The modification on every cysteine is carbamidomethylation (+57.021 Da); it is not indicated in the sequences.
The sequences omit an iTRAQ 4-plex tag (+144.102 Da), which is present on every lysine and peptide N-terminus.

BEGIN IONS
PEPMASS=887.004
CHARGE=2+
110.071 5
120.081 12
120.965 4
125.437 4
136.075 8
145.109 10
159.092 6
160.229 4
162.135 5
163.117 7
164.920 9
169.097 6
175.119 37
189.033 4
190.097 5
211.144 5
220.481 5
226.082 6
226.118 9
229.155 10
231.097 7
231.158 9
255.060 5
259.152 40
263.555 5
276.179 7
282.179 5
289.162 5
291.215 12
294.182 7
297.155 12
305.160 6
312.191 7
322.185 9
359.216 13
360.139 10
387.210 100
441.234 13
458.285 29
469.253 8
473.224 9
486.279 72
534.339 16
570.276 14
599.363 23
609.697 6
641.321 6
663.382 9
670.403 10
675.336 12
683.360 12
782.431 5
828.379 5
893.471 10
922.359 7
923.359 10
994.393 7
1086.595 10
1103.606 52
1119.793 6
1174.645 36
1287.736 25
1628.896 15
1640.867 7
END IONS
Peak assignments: [(175.119, "y1"), (322.185, "y2"), (534.339, "y4"), (663.382, "y5"), (893.471, "y7"), (1103.606, "y9"), (1174.645, "y10"), (1287.736, "y11"), (259.152, "b1"), (387.210, "b2"), (486.279, "b3"), (599.363, "b4"), (670.403, "b5"), (305.160, "y2-NH3"), (469.253, "b3-NH3"), (231.158, "a1"), (359.216, "a2"), (458.285, "a3"), (169.097, "internal AP"), (211.144, "internal PL"), (231.097, "internal TE"), (282.179, "internal IAP"), (294.182, "internal PLT-H2O"), (312.191, "internal PLT"), (360.139, "internal TEE"), (441.234, "internal PLTE"), (473.224, "internal LTEE"), (570.276, "internal PLTEE"), (683.360, "internal PLTEEL"), (120.081, "immonium F"), (145.109, "intact tag")]
Sequence: NQVIAPLTEELVFR (99%)
Calculated mass: 1771.9954 Da; Explained intensity: 73%; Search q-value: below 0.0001; Precursor neutral mass: 1771.993 Da; Residues the ladder does not order: P6-L7, T8-E9, L11-V12

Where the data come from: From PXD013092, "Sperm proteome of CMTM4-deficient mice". organism=Mus musculus. Sample conditions: material: sperm; itraq mix: Cmtm4 knockout and wild type. Protease: trypsin. For these measurements the instrument was Q Exactive.